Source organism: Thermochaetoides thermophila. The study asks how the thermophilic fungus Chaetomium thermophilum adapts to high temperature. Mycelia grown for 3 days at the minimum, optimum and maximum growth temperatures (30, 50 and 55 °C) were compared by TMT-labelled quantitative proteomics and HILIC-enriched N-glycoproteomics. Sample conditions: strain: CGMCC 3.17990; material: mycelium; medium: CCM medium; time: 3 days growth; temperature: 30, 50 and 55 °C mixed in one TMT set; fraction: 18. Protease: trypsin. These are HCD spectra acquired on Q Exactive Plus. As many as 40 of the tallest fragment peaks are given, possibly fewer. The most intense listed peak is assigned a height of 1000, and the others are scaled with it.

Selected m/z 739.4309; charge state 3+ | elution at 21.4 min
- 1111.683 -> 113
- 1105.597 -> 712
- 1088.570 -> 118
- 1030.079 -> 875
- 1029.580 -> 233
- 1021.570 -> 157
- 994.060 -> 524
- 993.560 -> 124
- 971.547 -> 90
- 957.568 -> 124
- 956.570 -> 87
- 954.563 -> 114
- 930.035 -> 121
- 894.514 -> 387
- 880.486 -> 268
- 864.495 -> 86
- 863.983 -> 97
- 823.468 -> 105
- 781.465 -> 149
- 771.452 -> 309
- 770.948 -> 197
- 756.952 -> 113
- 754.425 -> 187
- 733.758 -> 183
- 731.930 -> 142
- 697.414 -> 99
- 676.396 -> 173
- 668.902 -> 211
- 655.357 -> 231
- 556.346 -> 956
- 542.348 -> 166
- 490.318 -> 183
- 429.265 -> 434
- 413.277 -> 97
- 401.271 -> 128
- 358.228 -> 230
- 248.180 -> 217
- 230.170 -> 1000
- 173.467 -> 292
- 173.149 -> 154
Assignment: no peptide assigned